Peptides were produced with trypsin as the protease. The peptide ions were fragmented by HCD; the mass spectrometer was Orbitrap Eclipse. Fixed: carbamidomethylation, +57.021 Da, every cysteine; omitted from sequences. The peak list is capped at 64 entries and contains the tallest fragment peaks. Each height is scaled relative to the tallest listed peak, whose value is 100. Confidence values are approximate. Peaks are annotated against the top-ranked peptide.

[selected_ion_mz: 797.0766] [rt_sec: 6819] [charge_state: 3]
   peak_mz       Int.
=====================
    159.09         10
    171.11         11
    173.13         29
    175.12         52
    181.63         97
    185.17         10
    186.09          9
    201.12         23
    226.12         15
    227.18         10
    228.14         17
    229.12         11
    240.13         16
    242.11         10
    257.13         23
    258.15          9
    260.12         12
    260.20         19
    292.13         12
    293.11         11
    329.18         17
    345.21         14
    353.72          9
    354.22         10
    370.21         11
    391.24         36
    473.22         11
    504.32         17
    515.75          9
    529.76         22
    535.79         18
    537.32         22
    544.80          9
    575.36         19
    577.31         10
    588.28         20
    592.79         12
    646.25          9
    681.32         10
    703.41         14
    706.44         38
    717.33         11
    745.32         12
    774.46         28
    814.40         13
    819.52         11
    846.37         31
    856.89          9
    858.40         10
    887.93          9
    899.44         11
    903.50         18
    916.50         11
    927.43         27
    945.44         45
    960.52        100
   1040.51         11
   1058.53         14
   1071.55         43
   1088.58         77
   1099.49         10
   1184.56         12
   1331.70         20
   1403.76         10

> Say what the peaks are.
mz,ion
260.20,y2 +LK
391.24,y3 +M
504.32,y4 +L
575.36,y5 +A
703.41,y6 +Q
774.46,y7 +A
903.50,y8 +E
960.52,y9 +G
1088.58,y10 +Q
544.80,y10++
1331.70,y13 +GSV
201.12,b2 +TV
329.18,b3 +Q
588.28,b5 +QM
717.33,b6 +E
846.37,b7 +E
945.44,b8 +V
1058.53,b9 +L
1071.55,y10-NH3
535.79,y10-H2O++
927.43,b8-H2O
1040.51,b9-H2O
1184.56,b11-H2O
173.13,a2
171.11,int LG
186.09,int QG
228.14,int VQ
229.12,int EV
240.13,int LGS-H2O
257.13,int QQ
258.15,int LGS

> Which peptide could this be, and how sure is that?
TVQQMEEVLGSVQGEAQALMLK (near certain, 99%)